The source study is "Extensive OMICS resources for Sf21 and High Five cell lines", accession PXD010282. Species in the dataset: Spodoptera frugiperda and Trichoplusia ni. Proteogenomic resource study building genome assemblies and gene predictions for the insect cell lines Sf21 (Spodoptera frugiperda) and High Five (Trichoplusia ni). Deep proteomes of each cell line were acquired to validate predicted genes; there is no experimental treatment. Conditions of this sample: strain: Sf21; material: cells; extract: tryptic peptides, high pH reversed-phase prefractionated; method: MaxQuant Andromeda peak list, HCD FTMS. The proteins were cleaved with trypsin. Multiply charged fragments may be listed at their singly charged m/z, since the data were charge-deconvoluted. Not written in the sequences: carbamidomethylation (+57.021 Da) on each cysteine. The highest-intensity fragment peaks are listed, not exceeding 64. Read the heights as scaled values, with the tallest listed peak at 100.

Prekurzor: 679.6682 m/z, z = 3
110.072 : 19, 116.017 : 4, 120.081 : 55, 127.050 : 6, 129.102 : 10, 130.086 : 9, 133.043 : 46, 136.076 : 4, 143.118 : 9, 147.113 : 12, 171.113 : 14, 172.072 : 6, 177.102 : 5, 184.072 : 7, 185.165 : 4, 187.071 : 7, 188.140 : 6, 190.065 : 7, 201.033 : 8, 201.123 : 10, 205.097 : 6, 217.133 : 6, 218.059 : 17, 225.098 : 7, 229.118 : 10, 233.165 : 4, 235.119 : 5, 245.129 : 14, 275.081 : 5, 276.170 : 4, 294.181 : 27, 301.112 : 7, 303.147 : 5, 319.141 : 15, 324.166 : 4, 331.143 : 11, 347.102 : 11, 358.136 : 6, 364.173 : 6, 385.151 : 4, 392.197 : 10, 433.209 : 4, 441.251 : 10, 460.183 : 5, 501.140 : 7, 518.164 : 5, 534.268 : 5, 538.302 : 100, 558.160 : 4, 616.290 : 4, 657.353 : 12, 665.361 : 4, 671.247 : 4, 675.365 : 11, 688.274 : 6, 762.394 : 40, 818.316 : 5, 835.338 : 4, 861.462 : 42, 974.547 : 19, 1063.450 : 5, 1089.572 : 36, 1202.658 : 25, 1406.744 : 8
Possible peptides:
#1 LGCGENGFLDIVSHPFFK, 99%
Molecular formula: C94H137N23O26S | Precursor error: +0.1 ppm | Intensity explained: 88% | Backbone bonds with an ion: 14 of 17 | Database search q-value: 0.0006 | Neutral mass: 2035.983 Da | Residues the ladder does not order: L1-G2, G4-N6
Peaks accounted for: y1 147.113, y2 294.181, y3 441.251, y4 538.302, y5 675.365, y6 762.394, y7 861.462, y8 974.547, y9 1089.572, y10 1202.658, y12 1406.744, b2 171.113, b3 331.143, b7 688.274, b8 835.338, b10 1063.450, y1-H2O 129.102, y1-NH3 130.086, y2-H2O 276.170, b7-NH3 671.247, b8-NH3 818.316, a2 143.118, a3 303.147, internal NG 172.072, internal GF-CO 177.102, internal GE 187.071, internal GC-CO 190.065, internal LD-CO 201.123, internal GF 205.097, internal PF-CO 217.133, internal GC 218.059, internal SH 225.098, internal LD 229.118, internal HP 235.119, internal PF 245.129, internal GCG 275.081, internal GEN 301.112, internal NGF 319.141, internal VSH 324.166, internal CGE 347.102, internal GENG 358.136, internal PFF 392.197, internal GFLD 433.209, H immonium 110.072, F immonium 120.081, C(cam) immonium 133.043